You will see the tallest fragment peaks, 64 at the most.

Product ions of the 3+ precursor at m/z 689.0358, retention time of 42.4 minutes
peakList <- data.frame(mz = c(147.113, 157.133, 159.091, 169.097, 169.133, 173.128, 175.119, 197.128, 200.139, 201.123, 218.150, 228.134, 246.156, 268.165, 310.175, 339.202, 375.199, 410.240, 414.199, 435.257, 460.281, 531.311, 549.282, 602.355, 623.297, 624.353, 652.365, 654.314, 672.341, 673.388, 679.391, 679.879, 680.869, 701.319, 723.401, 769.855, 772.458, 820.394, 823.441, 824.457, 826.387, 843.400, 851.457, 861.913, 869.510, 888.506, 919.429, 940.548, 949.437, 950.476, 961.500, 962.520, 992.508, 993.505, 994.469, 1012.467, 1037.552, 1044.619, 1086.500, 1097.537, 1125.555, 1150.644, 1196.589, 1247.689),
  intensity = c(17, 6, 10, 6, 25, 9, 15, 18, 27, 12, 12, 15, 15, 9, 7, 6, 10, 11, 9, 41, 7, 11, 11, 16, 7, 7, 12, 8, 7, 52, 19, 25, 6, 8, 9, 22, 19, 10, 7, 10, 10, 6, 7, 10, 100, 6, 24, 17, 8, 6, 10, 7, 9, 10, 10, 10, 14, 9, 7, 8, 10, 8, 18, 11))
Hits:
- VKNGPNEGESLAPVAAALEAK - confident, 99%
Modifications: none | Chemical formula: C89H149N25O31 | Monoisotopic mass: 2064.0851 Da | Precursor mass error: +0.2 ppm | Intensity explained: 51% | Stretches of unproven order: V1-S10, L18-E19
Peaks accounted for: 147.11 y1, 218.15 y2, 460.28 y4, 531.31 y5, 602.36 y6, 673.39 y7, 772.46 y8, 869.51 y9, 435.26 y9²⁺, 940.55 y10, 1012.47 b10, 1125.56 b11, 1196.59 b12, 200.14 y2-H2O, 201.12 y2-NH3, 994.47 b10-H2O, 169.10 int AP, 169.13 int PV-CO, 197.13 int PV, 268.17 int APV, 339.20 int APVA, 410.24 int PVAAA

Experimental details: The enzyme used for digestion was trypsin.